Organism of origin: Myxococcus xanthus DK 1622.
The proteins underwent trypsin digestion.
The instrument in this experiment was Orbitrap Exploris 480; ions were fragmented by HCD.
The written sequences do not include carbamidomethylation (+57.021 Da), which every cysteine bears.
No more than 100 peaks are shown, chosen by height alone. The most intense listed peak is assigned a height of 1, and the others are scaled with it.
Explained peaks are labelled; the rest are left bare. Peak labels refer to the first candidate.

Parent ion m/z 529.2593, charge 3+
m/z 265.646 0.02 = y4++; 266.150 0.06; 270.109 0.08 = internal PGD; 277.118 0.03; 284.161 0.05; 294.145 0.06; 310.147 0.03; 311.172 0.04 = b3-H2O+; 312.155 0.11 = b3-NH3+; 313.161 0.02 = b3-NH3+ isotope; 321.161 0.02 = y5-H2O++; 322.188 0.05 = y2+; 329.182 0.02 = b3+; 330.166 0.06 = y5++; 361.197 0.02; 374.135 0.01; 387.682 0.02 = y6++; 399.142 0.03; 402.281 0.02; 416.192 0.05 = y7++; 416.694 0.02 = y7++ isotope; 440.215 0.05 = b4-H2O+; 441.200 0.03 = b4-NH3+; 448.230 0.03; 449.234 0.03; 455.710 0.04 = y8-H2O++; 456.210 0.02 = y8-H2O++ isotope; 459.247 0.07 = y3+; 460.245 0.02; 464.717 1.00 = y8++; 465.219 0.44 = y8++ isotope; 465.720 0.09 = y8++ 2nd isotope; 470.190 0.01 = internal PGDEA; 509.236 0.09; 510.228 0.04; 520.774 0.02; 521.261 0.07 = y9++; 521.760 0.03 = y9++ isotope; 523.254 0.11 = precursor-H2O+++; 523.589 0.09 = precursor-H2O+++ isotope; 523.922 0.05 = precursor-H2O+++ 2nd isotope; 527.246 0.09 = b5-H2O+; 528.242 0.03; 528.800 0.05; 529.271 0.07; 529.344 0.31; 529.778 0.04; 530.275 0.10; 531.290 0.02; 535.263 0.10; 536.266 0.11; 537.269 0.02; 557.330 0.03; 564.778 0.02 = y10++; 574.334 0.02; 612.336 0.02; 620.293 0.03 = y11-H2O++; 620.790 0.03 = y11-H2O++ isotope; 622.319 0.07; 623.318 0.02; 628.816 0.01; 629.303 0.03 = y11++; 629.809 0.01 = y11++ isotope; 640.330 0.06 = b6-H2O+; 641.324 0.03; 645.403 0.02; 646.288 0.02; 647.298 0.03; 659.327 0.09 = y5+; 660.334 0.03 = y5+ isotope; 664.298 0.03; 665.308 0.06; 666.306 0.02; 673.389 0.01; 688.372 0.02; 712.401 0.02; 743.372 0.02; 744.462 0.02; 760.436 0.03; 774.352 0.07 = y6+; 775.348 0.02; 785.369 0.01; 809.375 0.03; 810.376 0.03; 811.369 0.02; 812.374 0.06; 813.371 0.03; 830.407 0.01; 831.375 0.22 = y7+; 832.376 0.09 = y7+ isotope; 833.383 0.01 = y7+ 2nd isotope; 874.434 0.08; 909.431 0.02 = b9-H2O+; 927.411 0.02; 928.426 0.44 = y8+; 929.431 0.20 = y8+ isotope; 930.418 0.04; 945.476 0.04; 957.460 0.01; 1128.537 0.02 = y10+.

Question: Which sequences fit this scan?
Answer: QSIESLPGDEAHFR, probability 99%

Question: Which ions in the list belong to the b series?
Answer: b3.